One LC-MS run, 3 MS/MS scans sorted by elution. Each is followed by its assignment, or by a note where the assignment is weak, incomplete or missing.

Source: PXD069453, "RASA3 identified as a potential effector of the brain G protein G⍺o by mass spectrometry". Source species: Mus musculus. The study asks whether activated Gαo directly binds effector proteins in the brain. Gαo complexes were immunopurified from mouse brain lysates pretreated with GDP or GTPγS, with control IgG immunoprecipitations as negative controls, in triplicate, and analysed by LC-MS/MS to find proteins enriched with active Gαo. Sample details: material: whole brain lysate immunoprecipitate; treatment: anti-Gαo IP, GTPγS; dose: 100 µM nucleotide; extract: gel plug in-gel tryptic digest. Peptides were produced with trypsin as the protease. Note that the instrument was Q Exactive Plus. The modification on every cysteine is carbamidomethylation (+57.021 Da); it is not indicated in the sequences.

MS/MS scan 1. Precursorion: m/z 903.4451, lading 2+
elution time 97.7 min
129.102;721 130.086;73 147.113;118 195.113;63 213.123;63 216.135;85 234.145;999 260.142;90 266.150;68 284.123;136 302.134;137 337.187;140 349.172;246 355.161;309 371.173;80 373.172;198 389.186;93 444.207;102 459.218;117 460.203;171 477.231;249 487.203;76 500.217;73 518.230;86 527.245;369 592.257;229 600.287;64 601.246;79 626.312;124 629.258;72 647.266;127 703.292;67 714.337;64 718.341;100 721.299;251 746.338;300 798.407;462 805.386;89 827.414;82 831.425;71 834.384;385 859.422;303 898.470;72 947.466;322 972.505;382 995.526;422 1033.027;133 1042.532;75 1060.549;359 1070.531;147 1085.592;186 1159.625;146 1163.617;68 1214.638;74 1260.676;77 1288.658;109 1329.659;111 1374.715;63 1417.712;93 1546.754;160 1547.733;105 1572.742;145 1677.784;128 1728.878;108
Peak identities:
| m/z | ion |
|---|---|
| 147.113 | y1 |
| 234.145 | y2 |
| 349.172 | y3 |
| 477.231 | y4 |
| 592.257 | y5 |
| 721.299 | y6 |
| 834.384 | y7 |
| 947.466 | y8 |
| 1060.549 | y9 |
| 1159.625 | y10 |
| 1288.658 | y11 |
| 1417.712 | y12 |
| 1546.754 | y13 |
| 1677.784 | y14 |
| 260.142 | b2 |
| 389.186 | b3 |
| 518.230 | b4 |
| 647.266 | b5 |
| 746.338 | b6 |
| 859.422 | b7 |
| 972.505 | b8 |
| 1085.592 | b9 |
| 1214.638 | b10 |
| 1329.659 | b11 |
| 1572.742 | b13 |
| 129.102 | y1-H2O |
| 130.086 | y1-NH3 |
| 216.135 | y2-H2O |
| 459.218 | y4-H2O |
| 460.203 | y4-NH3 |
| 703.292 | y6-H2O |
| 1042.532 | y9-H2O |
| 371.173 | b3-H2O |
| 500.217 | b4-H2O |
| 629.258 | b5-H2O |
| 718.341 | a6 |
| 831.425 | a7 |
| 487.203 | internal EEEV |
Best hit: KMEEEVLLLEDQN[Deamidated]SK, secure
Calculated monoisotopic mass: 1804.8764 Da
Precursor error: -0.4 ppm
From protein: Myosin-10 (Myh10, Q61879)
Organism: Mus musculus
Residues whose order the peaks leave open: none

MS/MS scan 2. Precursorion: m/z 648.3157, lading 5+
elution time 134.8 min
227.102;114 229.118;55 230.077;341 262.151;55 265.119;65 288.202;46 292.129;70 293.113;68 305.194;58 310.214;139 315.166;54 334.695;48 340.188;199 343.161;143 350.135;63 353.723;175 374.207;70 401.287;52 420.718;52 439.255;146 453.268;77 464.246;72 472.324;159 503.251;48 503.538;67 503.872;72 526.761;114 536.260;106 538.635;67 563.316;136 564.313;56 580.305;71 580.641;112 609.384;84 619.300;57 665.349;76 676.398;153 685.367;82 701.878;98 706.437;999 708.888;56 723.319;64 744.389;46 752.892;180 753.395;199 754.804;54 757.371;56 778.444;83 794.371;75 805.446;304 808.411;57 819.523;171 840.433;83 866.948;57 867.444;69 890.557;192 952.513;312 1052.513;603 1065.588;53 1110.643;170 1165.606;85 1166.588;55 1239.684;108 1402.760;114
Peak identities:
| m/z | ion |
|---|---|
| 288.202 | y2 |
| 401.287 | y3 |
| 472.324 | y4 |
| 609.384 | y5 |
| 305.194 | y5++ |
| 706.437 | y6 |
| 353.723 | y6++ |
| 819.523 | y7 |
| 890.557 | y8 |
| 1110.643 | y10 |
| 1239.684 | y11 |
| 1402.760 | y12 |
| 701.878 | y12++ |
| 754.804 | b15-H2O++ |
| 230.077 | internal GDG |
| 292.129 | internal GYA |
| 310.214 | internal VPI |
| 350.135 | internal YEG |
| 374.207 | internal PIY |
| 503.251 | internal PIYE |
Best hit: TTGIVM[Oxidation]DSGDGVTHTVPIYEGYALPHAILR, carrying a calcium ion in place of two protons (+37.947 Da) at an undetermined site, outside chance

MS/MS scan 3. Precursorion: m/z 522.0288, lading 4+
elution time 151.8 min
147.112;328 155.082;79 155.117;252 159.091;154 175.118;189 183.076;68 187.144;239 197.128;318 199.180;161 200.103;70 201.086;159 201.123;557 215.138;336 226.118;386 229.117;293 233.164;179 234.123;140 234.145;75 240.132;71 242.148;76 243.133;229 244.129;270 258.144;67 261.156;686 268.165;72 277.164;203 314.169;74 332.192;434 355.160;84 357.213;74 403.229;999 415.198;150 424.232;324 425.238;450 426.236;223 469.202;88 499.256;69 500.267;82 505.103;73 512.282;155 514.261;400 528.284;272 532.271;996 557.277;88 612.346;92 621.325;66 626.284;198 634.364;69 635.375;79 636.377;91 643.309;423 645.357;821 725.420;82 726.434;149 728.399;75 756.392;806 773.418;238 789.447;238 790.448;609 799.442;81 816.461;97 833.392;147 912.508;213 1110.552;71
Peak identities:
| m/z | ion |
|---|---|
| 147.112 | y1 |
| 261.156 | y2 |
| 332.192 | y3 |
| 403.229 | y4 |
| 532.271 | y5 |
| 645.357 | y6 |
| 773.418 | y7 |
| 155.117 | b1 |
| 415.198 | b3 |
| 528.284 | b4 |
| 643.309 | b5 |
| 756.392 | b6 |
| 500.267 | b8++ |
| 621.325 | b10++ |
| 244.129 | y2-NH3 |
| 514.261 | y5-H2O |
| 626.284 | b5-NH3 |
| 728.399 | a6 |
| 183.076 | internal EA-H2O |
| 200.103 | internal AQ |
| 201.086 | internal EA |
| 201.123 | internal ID-CO |
| 215.138 | internal EI-CO |
| 229.117 | internal ID |
| 242.148 | internal QI |
| 243.133 | internal EI |
| 314.169 | internal LEA |
| 357.213 | internal DLK |
Best hit: [Delta:H(2)C(2)]-KMEIDLKDLEAQIEAANK, probable
Calculated monoisotopic mass: 2084.0824 Da
Precursor error: +1.8 ppm
From protein: Myosin-10 (Myh10, Q61879)
Organism: Mus musculus
Residues whose order the peaks leave open: M2-E3, K7-D8, L9-E10